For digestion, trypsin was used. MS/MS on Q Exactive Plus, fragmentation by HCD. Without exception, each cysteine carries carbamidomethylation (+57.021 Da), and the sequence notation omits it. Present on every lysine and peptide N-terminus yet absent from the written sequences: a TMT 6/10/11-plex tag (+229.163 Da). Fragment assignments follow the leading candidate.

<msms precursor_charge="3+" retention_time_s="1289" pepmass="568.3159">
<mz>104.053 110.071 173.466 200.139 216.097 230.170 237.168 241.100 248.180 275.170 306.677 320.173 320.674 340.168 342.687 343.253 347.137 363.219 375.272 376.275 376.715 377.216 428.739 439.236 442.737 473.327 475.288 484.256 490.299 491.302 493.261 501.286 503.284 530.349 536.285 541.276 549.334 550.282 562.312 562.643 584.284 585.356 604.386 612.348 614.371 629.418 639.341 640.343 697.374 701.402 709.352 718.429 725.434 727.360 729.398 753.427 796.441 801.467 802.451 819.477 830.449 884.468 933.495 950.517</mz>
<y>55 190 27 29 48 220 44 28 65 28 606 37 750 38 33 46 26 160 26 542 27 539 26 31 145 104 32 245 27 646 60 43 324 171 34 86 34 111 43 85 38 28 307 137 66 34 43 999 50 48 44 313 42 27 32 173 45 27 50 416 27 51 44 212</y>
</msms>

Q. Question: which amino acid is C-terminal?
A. Lysine (K)

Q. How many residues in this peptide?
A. Peptide length = 10 residues.

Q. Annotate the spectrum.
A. 104.053 (immonium M), 110.071 (immonium H), 216.097 (TN internal), 230.170 (whole tag), 320.674 (b3²⁺), 343.253 (b1), 347.137 (MTN internal), 376.275 (y1), 377.216 (b4²⁺), 442.737 (b5²⁺), 475.288 (a2), 484.256 (b6-H2O²⁺), 491.302 (y2), 493.261 (b6²⁺), 503.284 (b2), 541.276 (b7-H2O²⁺), 550.282 (b7²⁺), 562.312 (precursor-H2O³⁺), 562.643 (precursor-NH3³⁺), 604.386 (y3), 612.348 (a3), 640.343 (b3), 701.402 (y4-NH3), 718.429 (y4), 725.434 (a4), 753.427 (b4), 801.467 (y5-H2O), 802.451 (y5-NH3), 819.477 (y5), 884.468 (b5), 933.495 (y6-NH3), 950.517 (y6)

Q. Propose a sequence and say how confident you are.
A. LCHLMTNIDK (prob. 99%)

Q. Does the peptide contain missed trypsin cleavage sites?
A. Count: 0.

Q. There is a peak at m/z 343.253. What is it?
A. The ion at m/z 343.253 is b1, corresponding to the first residue (L), charge 1+.

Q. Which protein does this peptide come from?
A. isopentenyl-diphosphate Delta-isomerase (CTHT_0033420, G0S5S2, Chaetomium thermophilum), residues 63 to 72.

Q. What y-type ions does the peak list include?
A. y1, y2, y3, y4, y5 and y6.